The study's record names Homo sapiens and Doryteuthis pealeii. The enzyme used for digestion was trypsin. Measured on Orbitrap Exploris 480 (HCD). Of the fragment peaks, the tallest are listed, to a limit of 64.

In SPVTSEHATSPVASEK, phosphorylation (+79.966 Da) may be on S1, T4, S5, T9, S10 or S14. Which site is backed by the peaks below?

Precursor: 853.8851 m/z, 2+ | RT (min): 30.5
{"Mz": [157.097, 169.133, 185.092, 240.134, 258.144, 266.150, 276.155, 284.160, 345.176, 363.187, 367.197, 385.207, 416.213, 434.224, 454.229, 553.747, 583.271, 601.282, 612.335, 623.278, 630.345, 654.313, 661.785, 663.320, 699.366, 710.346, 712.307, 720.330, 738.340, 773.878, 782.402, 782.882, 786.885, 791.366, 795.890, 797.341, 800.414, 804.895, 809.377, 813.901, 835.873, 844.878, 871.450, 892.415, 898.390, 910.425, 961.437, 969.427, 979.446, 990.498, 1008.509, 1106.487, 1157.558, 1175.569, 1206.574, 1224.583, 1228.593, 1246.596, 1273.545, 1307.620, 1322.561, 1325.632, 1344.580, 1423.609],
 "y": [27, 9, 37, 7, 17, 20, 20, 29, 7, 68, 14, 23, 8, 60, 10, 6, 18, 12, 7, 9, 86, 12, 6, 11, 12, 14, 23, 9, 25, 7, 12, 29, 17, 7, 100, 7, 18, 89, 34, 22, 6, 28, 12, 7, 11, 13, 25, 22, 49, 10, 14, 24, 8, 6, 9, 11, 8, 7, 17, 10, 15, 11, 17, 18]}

Site: S10. Peptide: SPVTSEHATS(+79.97)PVASEK. The site that agrees with y7 at 797.341 and b9 at 910.425 is S10 and not T9. y3 at 363.187, y4 at 434.224 and y6 at 630.345 will fit S10 but will not fit S14. S10 fits b7 at 738.340, b8 at 809.377 and y10 at 1106.487; the alternative, S5, fails to.

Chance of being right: 99%
Fragment matches:
| m/z | ion |
|---|---|
| 804.895 | prec-H3PO4^2 |
| 630.345 | y6 |
| 363.187 | y3 |
| 434.224 | y4 |
| 979.446 | b10-H3PO4 |
| 185.092 | b2 |
| 809.377 | b8 |
| 284.160 | b3 |
| 844.878 | prec-H2O^2 |
| 157.097 | a2 |
| 738.340 | b7 |
| 1106.487 | y10 |
| 385.207 | b4 |
| 712.307 | y13^2 |
| 969.427 | y9 |
| 276.155 | y2 |
| 266.150 | b3-H2O |
| 583.271 | b6-H2O |
| 800.414 | y8-H3PO4 |
| 1423.609 | y13 |
| 258.144 | y2-H2O |
| 1273.545 | b12 |
| 1344.580 | b13 |
| 1322.561 | y12 |
| 710.346 | a7 |
| 1008.509 | y10-H3PO4 |
| 367.197 | b4-H2O |
| 910.425 | b9 |
| 699.366 | y7-H3PO4 |
| 601.282 | b6 |
| 871.450 | y9-H3PO4 |
| 898.390 | y8 |
| 663.320 | y13-H3PO4^2 |
| 1325.632 | y13-H3PO4 |
| 1224.583 | y12-H3PO4 |
| 454.229 | b5-H2O |
| 720.330 | b7-H2O |
| 416.213 | y4-H2O |
| 892.415 | b9-H2O |
| 1246.596 | b13-H3PO4 |
| 797.341 | y7 |
| 612.335 | y6-H2O |
| 345.176 | y3-H2O |
| 791.366 | b8-H2O |
| 553.747 | y10^2 |
| 661.785 | y12^2 |
| 1175.569 | b12-H3PO4 |